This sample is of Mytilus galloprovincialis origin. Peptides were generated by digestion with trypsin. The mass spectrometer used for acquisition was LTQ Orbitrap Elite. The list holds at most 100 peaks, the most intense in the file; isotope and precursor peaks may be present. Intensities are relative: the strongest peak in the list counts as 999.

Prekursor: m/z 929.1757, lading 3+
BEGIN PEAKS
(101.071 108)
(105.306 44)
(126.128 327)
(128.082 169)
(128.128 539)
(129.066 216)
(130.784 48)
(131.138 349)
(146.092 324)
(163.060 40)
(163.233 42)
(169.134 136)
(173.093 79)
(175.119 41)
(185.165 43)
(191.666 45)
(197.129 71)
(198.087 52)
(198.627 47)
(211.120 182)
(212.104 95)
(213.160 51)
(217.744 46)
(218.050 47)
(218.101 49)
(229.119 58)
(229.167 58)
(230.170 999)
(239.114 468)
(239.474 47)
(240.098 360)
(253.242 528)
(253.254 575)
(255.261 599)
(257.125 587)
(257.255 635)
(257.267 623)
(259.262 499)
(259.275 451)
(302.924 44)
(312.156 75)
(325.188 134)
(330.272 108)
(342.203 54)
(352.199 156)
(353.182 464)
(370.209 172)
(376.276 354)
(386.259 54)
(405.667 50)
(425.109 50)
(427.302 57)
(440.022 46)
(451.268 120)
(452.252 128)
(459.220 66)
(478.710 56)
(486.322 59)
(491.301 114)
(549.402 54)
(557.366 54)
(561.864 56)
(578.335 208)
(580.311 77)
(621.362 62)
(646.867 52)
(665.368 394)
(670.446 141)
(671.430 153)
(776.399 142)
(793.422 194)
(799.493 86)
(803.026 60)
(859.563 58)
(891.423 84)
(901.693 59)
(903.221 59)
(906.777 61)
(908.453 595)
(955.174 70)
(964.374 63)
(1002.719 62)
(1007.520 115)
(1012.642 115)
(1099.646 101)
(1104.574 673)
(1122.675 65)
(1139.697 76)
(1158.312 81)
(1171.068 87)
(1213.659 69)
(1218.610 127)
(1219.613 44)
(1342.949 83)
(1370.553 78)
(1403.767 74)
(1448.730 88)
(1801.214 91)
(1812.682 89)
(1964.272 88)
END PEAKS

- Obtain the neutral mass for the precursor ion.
  The calculation (m/z − 1.00728) × 3 returns 2784.505 Da.

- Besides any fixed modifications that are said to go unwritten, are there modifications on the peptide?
  Yes. To report: a TMT 6/10/11-plex tag on K8 and a TMT 6/10/11-plex tag on K21.

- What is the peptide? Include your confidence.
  {"QQIVEAIK(tmt)QATQNPVDQSSDK(tmt)": 0.99}

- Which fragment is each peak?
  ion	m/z
y1	376.276
y2	491.301
y3	578.335
y4	665.368
y5	793.422
y6	908.453
y7	1007.520
y8	1104.574
y9	1218.610
b2	257.125
b3	370.209
b8	1139.697
y5-NH3	776.399
y6-NH3	891.423
b2-H2O	239.114
b2-NH3	240.098
b3-H2O	352.199
b3-NH3	353.182
b4-H2O	451.268
b4-NH3	452.252
b5-H2O	580.311
b8-NH3	1122.675
a1	101.071
internal PVD	312.156
internal IVE	342.203
internal AIK(tmt)Q	670.446
internal EAIK(tmt)	671.430
cleaved tag	230.170
reporter	126.128
reporter	128.128
reporter	131.138
y9 13C	1219.613

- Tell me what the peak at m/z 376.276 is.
  m/z 376.276 is assigned as y1, that is, the last residue (K), charge 1+.

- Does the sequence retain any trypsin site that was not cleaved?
  Missed after K8; count 1.

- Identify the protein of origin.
  Vitellogenin (MGAL_10B083961, A0A8B6F3S5), residues 1562 to 1582.